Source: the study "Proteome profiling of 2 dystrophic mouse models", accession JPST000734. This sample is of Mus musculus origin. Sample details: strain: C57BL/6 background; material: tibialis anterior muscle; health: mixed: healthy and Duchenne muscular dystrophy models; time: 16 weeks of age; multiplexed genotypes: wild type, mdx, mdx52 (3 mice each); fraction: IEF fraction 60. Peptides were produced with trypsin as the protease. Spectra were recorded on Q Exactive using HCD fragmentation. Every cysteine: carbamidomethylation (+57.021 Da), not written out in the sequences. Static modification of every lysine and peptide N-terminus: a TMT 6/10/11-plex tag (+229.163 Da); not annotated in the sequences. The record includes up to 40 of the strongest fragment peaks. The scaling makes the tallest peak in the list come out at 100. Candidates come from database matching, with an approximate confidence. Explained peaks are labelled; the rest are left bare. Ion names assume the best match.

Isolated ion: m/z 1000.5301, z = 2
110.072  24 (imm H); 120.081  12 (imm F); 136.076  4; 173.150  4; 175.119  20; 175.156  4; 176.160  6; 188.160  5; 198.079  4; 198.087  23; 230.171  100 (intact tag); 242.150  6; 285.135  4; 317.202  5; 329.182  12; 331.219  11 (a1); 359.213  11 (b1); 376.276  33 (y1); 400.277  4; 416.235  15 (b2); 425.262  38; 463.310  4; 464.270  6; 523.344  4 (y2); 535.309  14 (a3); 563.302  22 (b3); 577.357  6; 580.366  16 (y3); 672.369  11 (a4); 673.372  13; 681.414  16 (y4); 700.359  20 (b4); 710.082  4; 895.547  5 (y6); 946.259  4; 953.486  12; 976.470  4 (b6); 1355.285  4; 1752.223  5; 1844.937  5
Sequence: EGFHFEETLTGFK
Match confidence: 99%
PTMs: only the fixed ones
Formula: C88[13C]8H140N18[15N]2O26
Calculated mass: 1999.0457 Da
Precursor mass error: -0.0 ppm
Cleavages seen: 10 of 12
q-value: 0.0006
Taxon: Mus musculus
Order not shown by the fragments: F5-E6, T8-L9